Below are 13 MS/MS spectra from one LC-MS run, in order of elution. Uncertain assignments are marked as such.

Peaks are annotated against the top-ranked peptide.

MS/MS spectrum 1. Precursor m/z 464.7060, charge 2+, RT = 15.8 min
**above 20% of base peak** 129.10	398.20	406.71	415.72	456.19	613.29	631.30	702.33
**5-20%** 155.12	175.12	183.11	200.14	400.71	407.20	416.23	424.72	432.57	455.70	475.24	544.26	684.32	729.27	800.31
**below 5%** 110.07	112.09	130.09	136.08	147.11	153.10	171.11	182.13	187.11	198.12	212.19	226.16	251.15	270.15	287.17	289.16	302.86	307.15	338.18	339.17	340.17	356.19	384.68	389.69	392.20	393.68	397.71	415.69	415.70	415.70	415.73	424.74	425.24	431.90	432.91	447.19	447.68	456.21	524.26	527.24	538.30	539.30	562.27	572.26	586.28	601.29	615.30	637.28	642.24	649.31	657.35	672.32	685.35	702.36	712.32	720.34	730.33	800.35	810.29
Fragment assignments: y1 (175.12); y2 (289.16); y3 (475.24); y4 (642.24); y5 (729.27); y6 (800.31); b2 (200.14); b3 (287.17); y4-H3PO4 (544.26); y5-H3PO4 (631.30); y6-H3PO4 (702.33); b2-H2O (182.13); b2-NH3 (183.11); b3-NH3 (270.15); b4-H3PO4 (356.19); precursor-H3PO4++ (415.72); precursor-H2O++ (455.70); precursor-NH3++ (456.19); R-NH3 immonium (112.09)
Interpretation: KASS(ph)WNR
ID confidence: 0.98

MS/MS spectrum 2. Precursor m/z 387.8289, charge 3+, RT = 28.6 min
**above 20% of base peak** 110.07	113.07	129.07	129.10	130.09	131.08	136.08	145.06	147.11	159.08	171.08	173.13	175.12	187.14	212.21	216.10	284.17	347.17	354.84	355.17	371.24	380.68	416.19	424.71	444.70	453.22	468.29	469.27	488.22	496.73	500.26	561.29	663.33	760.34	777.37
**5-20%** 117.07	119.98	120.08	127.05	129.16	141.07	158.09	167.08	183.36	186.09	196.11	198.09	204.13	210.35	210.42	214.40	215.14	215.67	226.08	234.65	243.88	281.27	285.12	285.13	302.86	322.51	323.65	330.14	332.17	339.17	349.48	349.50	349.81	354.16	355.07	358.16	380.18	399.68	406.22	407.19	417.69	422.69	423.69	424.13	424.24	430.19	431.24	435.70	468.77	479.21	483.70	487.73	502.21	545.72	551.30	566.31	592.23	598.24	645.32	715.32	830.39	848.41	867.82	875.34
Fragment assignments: y1 (147.11); y2 (284.17); y3 (431.24); y4 (598.24); y6 (875.34); y8++ (502.21); y9++ (545.72); b2 (159.08); b3 (216.10); y1-H2O (129.10); y1-NH3 (130.09); y4-H3PO4 (500.26); y5-H3PO4 (663.33); y5-H3PO4++ (332.17); y6-H3PO4 (777.37); y7-H3PO4 (848.41); y7-H3PO4++ (424.71); y8-H3PO4++ (453.22); y9-H3PO4++ (496.73); b2-H2O (141.07); b3-H2O (198.09); a2 (131.08); precursor-H3PO4+++ (355.17); internal SG-CO (117.07); internal SG-H2O (127.05); internal GA (129.07); internal SG (145.06); internal AN-CO (158.09); internal AN (186.09); internal FH (285.13); internal SGAN (330.14); H immonium (110.07); F immonium (120.08); Y immonium (136.08)
Interpretation: ASGANYS(ph)FHK
ID confidence: 0.99

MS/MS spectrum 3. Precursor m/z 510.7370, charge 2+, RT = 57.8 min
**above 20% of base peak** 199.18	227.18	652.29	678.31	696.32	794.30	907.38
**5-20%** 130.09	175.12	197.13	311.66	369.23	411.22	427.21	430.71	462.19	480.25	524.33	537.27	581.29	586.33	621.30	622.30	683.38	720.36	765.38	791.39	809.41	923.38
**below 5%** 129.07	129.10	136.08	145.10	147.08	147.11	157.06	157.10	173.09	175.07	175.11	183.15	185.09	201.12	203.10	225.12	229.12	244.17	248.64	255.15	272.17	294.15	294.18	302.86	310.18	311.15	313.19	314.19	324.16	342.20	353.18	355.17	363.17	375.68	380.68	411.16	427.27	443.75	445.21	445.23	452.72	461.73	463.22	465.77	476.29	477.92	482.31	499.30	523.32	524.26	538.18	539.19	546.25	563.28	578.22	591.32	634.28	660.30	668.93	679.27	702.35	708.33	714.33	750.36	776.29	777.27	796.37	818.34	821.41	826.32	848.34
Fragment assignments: y1 (147.11); y2 (310.18); y3 (411.22); y4 (578.22); y5 (679.27); y6 (794.30); y7 (907.38); b2 (227.18); y1-H2O (129.10); y1-NH3 (130.09); y4-H3PO4 (480.25); y5-H3PO4 (581.29); y6-H3PO4 (696.32); y6-H2O (776.29); y6-NH3 (777.27); y7-H3PO4 (809.41); a2 (199.18); internal LD-CO (201.12); internal LD (229.12); Y immonium (136.08)
Interpretation: LLDTS(ph)TYK
ID confidence: 0.95

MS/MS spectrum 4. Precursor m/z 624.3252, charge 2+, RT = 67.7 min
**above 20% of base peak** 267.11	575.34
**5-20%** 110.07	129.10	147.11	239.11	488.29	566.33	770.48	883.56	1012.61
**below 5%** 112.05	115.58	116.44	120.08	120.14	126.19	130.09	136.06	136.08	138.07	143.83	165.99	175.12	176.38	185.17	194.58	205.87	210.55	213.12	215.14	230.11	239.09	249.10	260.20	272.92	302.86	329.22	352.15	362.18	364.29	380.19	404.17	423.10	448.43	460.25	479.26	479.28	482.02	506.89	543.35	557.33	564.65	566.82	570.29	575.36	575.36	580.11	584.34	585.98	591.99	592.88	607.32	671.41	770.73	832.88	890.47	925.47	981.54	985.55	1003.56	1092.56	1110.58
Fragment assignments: y1 (147.11); y2 (260.20); y8 (981.54); y9 (1110.58); b2 (267.11); b3 (380.19); b4 (479.26); b5 (607.32); y1-H2O (129.10); y1-NH3 (130.09); y3-H3PO4 (329.22); y5-H3PO4 (543.35); y6-H3PO4 (671.41); y7-H3PO4 (770.48); y8-H3PO4 (883.56); y9-H3PO4 (1012.61); y9-H2O (1092.56); b2-H2O (249.10); b3-H2O (362.18); b8-H3PO4 (890.47); b9-H3PO4 (1003.56); a2 (239.11); precursor-H3PO4++ (575.34); internal TL (215.14); internal QT (230.11); H immonium (110.07)
Interpretation: HEIVQTLS(ph)LK
ID confidence: 0.75
Runners-up: HEIVQT(ph)LSLK (0.25)

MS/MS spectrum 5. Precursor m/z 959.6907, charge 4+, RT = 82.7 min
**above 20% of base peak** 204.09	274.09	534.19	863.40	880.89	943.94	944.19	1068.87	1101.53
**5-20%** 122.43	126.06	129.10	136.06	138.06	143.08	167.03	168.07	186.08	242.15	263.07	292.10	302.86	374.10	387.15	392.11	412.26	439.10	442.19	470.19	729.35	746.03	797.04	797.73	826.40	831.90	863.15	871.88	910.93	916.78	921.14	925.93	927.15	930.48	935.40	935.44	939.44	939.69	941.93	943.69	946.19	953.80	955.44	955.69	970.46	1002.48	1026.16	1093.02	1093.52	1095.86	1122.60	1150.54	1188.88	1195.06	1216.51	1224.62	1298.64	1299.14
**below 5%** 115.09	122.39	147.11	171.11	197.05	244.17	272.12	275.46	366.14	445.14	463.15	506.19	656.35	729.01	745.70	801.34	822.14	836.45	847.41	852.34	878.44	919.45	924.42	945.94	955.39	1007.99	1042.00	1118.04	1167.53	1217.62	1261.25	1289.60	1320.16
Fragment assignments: y6 (656.35); y11 (1122.60); y12 (1289.60); y19++ (970.46); y22++ (1118.04); y22+++ (745.70); y23+++ (797.73); y25+++ (878.44); y26+++ (916.78); y28+++ (1002.48); y29+++ (1026.16); y31+++ (1101.53); y32+++ (1150.54); y33+++ (1188.88); y35++++ (941.93); b2 (143.08); b3 (272.12); b4 (387.15); b5 (534.19); b14++ (801.34); b5-CH4SO (470.19); a2 (115.09); a5 (506.19); precursor-CH4SO++++ (943.69); precursor-NH3++++ (955.44); internal EDM(ox)-H2O (374.10); internal EDM(ox) (392.11); internal AEDM(ox) (463.15); y22+++ M+1 (746.03); precursor-CH4SO++++ M+1 (943.94); precursor-CH4SO++++ M+2 (944.19); precursor-NH3++++ M+1 (955.69)
Interpretation: AAEDM(ox)PEAEQDLERPPTPAGGRPDS(ph)PGLQAPAGQQR
ID confidence: 0.65
Runners-up: AAEDM(ox)PEAEQDLERPPT(ph)PAGGRPDSPGLQAPAGQQR (0.25)

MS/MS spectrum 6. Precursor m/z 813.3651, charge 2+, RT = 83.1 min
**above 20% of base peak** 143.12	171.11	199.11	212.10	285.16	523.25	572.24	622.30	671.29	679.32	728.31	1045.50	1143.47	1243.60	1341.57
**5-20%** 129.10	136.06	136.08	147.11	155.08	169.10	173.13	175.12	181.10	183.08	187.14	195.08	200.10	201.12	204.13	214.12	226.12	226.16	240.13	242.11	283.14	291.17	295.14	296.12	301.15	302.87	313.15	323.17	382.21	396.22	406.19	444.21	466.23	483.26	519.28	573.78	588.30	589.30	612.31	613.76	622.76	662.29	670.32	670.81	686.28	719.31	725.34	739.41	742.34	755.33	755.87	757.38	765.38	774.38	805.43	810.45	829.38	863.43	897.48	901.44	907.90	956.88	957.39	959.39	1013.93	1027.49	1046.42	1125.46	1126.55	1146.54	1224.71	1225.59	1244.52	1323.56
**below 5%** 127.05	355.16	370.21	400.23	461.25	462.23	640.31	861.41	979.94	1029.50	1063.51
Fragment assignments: y1 (147.11); y2 (204.13); y3 (291.17); y4 (406.19); y5 (519.28); y6 (686.28); y8 (959.39); y9 (1046.42); y10 (1143.47); y10++ (572.24); y11 (1244.52); y11++ (622.76); y12 (1341.57); y12++ (671.29); y13++ (728.31); b2 (171.11); b3 (285.16); b4 (382.21); b5 (483.26); y1-H2O (129.10); y6-H3PO4 (588.30); y7-H3PO4 (774.38); y8-H3PO4 (861.41); y10-H3PO4 (1045.50); y10-H2O (1125.46); y10-H3PO4++ (523.25); y11-H3PO4 (1146.54); y11-H3PO4++ (573.78); y11-H2O++ (613.76); y12-H3PO4 (1243.60); y12-H2O (1323.56); y12-H3PO4++ (622.30); y12-H2O++ (662.29); y13-H3PO4++ (679.32); y13-H2O++ (719.31); b5-NH3 (466.23); a2 (143.12); internal PT-H2O (181.10); internal PT (199.11); internal NP (212.10); internal VN (214.12); internal NPT-H2O (295.14); internal NPT (313.15)
Interpretation: AVNPTPSSWS(ph)LDSGK
ID confidence: 0.98

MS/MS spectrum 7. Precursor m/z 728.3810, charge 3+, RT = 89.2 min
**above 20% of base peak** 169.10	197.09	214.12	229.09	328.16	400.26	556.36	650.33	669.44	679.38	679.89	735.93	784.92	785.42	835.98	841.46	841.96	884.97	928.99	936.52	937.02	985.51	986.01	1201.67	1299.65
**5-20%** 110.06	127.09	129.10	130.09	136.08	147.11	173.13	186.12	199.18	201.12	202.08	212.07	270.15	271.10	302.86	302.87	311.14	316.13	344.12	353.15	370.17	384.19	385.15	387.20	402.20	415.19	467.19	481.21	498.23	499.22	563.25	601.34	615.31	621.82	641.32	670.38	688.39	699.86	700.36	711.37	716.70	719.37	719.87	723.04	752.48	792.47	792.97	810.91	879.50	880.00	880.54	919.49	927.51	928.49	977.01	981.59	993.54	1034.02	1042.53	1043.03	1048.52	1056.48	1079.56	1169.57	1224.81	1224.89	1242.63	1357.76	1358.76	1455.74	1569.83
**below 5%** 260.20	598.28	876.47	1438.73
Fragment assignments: y1 (147.11); y4 (400.26); y5 (556.36); y6 (669.44); y9 (1079.56); y10 (1242.63); y10++ (621.82); y11 (1299.65); y11++ (650.33); y12++ (699.86); y13 (1455.74); y14++ (784.92); y15++ (841.46); y16++ (884.97); y17++ (928.49); y18++ (985.51); y19++ (1042.53); b2 (214.12); b3 (328.16); b4 (415.19); b6 (615.31); b8 (785.42); y1-H2O (129.10); y1-NH3 (130.09); y7-H3PO4 (752.48); y8-H3PO4 (880.54); y9-H3PO4 (981.59); y11-H3PO4 (1201.67); y11-H3PO4++ (601.34); y11-H2O++ (641.32); y13-H3PO4 (1357.76); y13-H3PO4++ (679.38); y13-H2O++ (719.37); y14-H3PO4++ (735.93); y15-H3PO4++ (792.47); y16-H3PO4++ (835.98); y17-H3PO4++ (879.50); y17-H2O++ (919.49); y18-H3PO4++ (936.52); y18-NH3++ (977.01); y19-H3PO4++ (993.54); y19-NH3++ (1034.02); b2-NH3 (197.09); b3-NH3 (311.14); b6-NH3 (598.28); b7-NH3 (711.37); a2 (186.12); a4 (387.20); internal SL-CO (173.13); internal SL (201.12); internal NS (202.08); internal NN (229.09); internal NNS (316.13); internal NSSL (402.20); Y immonium (136.08); y13-H3PO4++ M+1 (679.89); y12++ M+1 (700.36); y13-H2O++ M+1 (719.87); y15-H3PO4++ M+1 (792.97); y15++ M+1 (841.96); y17-H3PO4++ M+1 (880.00); y17++ M+1 (928.99); y18-H3PO4++ M+1 (937.02); y18++ M+1 (986.01); y19++ M+1 (1043.03); y13-H3PO4 M+1 (1358.76)
Interpretation: VNNSSLIGVGYTQT(ph)LRPGVK
ID confidence: 0.98

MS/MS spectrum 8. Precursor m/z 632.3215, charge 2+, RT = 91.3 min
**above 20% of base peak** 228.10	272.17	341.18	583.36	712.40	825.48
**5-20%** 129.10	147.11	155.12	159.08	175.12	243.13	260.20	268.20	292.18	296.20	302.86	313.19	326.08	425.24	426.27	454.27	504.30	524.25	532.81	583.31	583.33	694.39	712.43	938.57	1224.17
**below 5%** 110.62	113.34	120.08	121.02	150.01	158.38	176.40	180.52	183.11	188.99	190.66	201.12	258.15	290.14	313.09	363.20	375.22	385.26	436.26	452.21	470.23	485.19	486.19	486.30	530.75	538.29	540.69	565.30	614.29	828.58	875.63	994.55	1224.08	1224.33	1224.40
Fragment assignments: y1 (175.12); y2 (272.17); y3 (385.26); y4 (486.30); y5 (583.36); y5++ (292.18); y6 (712.40); y7 (825.48); y8 (938.57); b2 (159.08); b3 (326.08); y6-H2O (694.39); y9-H3PO4++ (504.30); y10-H3PO4++ (532.81); b3-H3PO4 (228.10); b4-H3PO4 (341.18); b5-H3PO4 (454.27); b6-H3PO4 (583.31); precursor-H3PO4++ (583.33); internal IE (243.13)
Interpretation: TGS(ph)LIEPTIPR
ID confidence: 0.99

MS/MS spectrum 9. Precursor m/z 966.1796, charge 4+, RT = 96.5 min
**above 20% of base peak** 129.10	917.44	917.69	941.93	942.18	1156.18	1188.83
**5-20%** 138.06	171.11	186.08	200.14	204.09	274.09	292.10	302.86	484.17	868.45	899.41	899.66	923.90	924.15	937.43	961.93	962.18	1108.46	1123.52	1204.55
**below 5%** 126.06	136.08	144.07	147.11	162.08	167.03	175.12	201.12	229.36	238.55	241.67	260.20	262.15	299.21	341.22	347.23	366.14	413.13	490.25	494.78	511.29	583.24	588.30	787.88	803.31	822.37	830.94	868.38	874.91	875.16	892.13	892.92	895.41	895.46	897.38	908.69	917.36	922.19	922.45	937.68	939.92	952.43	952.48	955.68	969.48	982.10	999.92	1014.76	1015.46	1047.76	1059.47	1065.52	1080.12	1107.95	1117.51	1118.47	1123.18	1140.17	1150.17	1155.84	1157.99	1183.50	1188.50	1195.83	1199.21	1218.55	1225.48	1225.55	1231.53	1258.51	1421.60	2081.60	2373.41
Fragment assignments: y1 (147.11); y2 (260.20); y3 (347.23); y27+++ (1080.12); y30+++ (1188.50); b2 (171.11); b3 (299.21); b5 (511.29); b9++ (494.78); y1-H2O (129.10); b22-NH3++ (1231.53); precursor-NH3++++ (961.93); Y immonium (136.08); precursor-NH3++++ M+1 (962.18)
Interpretation: VAKPDLVHQEAVDKEES(ph)YESSGEHES(ph)LTMESLK
ID confidence: 0.15
Runners-up: VAKPDLVHQEAVDKEES(ph)YESSGEHESLT(ph)MESLK (0.10); VAKPDLVHQEAVDKEESYESSGEHES(ph)LT(ph)MESLK (0.10); VAKPDLVHQEAVDKEESYES(ph)SGEHES(ph)LTMESLK (0.10)

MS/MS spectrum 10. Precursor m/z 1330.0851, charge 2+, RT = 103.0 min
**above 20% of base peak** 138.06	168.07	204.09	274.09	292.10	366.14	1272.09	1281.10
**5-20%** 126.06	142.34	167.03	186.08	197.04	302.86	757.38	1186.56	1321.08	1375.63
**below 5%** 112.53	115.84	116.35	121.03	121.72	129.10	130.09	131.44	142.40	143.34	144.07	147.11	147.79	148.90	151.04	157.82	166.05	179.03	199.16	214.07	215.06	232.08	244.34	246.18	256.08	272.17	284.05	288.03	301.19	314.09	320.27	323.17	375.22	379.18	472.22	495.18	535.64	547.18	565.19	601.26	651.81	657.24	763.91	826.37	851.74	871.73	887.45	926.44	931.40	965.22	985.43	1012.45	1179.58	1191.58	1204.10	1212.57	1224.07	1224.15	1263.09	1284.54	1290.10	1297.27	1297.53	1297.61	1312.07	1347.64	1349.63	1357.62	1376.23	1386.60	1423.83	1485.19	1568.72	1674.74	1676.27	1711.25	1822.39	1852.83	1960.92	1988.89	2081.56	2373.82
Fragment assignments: y1 (147.11); y2 (246.18); y3 (375.22); y8 (985.43); y11 (1284.54); b4 (472.22); b5 (601.26); b7 (826.37); b8 (1012.45); b10 (1212.57); b11 (1375.63); b14 (1674.74); b17 (1988.89); y1-H2O (129.10); y1-NH3 (130.09); y8-H3PO4 (887.45); y11-H3PO4 (1186.56); y12-H3PO4 (1349.63); y17-H3PO4 (1960.92); b11-H2O (1357.62); a11 (1347.64); precursor-H3PO4++ (1281.10); precursor-H2O++ (1321.08)
Interpretation: ERADEPQWSLYPSDSQVS(ph)EEVK
ID confidence: 0.85
Runners-up: ERADEPQWSLYPSDS(ph)QVSEEVK (0.15)

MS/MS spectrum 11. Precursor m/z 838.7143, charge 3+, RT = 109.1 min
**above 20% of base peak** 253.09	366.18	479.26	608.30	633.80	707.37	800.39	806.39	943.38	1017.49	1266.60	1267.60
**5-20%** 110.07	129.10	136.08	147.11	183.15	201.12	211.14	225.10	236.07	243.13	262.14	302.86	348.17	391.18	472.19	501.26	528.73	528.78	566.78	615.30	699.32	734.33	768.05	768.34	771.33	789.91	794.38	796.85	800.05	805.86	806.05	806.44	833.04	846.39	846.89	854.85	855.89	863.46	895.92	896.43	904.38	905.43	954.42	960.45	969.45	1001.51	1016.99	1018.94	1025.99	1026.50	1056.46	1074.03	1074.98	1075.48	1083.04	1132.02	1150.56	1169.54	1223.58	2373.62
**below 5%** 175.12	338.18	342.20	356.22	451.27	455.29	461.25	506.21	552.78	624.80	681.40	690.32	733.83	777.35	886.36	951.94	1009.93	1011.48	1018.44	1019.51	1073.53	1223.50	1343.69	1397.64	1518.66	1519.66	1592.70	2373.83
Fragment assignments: y1 (147.11); y2 (262.14); y3 (391.18); y4 (506.21); y6 (771.33); y7 (886.36); y8 (943.38); y8++ (472.19); y9 (1056.46); y9++ (528.73); y10 (1169.54); y11 (1266.60); y11++ (633.80); y12 (1397.64); y12++ (699.32); y15++ (854.85); y16++ (904.38); y18++ (1018.44); y19++ (1074.98); b2 (253.09); b3 (366.18); b4 (479.26); b5 (608.30); b6 (707.37); b7 (806.44); b8 (863.46); y1-H2O (129.10); y11-H2O++ (624.80); y12-H2O++ (690.32); y13-H3PO4++ (733.83); y14-H3PO4++ (777.35); y15-H3PO4++ (805.86); y18-H3PO4++ (969.45); y18-NH3++ (1009.93); y19-H3PO4++ (1025.99); b3-H2O (348.17); b4-H2O (461.25); b10-H3PO4 (1019.51); b11-H3PO4 (1150.56); a2 (225.10); a3 (338.18); a4 (451.27); precursor-H3PO4+++ (806.05); precursor-NH3+++ (833.04); internal PL-CO (183.15); internal PL (211.14); internal IE (243.13); internal IEV (342.20); internal IIE (356.22); internal IIEV (455.29); H immonium (110.07); y18++ M+1 (1018.94); y11 M+1 (1267.60)
Interpretation: DHIIEVVGSS(ph)MPLIGDHQDEDK
ID confidence: 0.90
Runners-up: DHIIEVVGS(ph)SMPLIGDHQDEDK (0.10)

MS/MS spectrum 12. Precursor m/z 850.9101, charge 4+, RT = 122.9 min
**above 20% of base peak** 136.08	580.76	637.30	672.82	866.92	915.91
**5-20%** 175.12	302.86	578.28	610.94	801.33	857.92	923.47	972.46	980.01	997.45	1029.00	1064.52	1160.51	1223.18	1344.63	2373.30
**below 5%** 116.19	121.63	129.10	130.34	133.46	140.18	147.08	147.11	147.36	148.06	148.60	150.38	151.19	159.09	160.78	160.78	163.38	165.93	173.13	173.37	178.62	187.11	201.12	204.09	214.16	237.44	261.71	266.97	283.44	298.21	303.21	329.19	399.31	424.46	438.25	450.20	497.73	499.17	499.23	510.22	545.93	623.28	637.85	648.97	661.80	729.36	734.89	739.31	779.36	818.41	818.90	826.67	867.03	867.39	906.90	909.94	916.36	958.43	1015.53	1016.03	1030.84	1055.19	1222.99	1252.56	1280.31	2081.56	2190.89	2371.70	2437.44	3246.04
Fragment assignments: y1 (175.12); y2 (303.21); y15++ (867.39); y16++ (915.91); y16+++ (610.94); y17++ (972.46); y18++ (1029.00); y19++ (1064.52); b8 (801.33); b10 (997.45); b11 (1160.51); b13 (1344.63); y15-H3PO4++ (818.41); y16-H3PO4++ (866.92); y16-H2O++ (906.90); y17-H3PO4++ (923.47); y18-H3PO4++ (980.01); y19-H3PO4++ (1015.53); internal LAL (298.21); internal PPDAE (510.22); Y immonium (136.08); y19-H3PO4++ M+1 (1016.03)
Interpretation: SPEEGAETPVYLALLPPDAEGPHGQFVS(ph)EKR
ID confidence: 0.85

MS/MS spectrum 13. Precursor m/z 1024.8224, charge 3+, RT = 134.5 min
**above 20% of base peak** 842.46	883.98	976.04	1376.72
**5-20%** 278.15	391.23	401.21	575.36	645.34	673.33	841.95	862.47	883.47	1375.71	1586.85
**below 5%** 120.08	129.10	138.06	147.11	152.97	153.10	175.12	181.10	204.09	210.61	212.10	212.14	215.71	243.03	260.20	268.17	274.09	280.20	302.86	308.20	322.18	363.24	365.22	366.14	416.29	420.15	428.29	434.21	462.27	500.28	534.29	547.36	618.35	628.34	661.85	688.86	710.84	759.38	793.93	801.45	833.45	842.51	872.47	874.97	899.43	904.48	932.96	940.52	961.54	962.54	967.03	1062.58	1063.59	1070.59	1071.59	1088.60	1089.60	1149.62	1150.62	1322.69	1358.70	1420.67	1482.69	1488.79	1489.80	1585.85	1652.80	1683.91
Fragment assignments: y1 (175.12); y3 (401.21); y4 (500.28); y5 (628.34); y6 (759.38); y7 (872.47); y12 (1420.67); y12++ (710.84); b3 (268.17); b4 (365.22); b16 (1652.80); y12-H3PO4 (1322.69); y12-H3PO4++ (661.85); b2-H2O (153.10); F immonium (120.08)
Interpretation: VAPPNADLEQGFQEGVPNAS(ph)VIMQVPER
ID confidence: 0.90

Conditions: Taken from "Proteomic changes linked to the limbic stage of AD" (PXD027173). Sample organism: Homo sapiens. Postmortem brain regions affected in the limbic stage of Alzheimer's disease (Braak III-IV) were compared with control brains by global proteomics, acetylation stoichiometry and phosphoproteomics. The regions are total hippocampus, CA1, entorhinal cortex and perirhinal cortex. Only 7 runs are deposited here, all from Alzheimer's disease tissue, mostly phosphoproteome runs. Sample details: material: brain tissue, entorhinal cortex; clinical group: Alzheimer's disease (Braak stage III-IV); extract: Fe(III)-IMAC phosphopeptide enrichment. Proteolysis was carried out with trypsin. The spectra come from Q Exactive HF, and fragmentation was by HCD.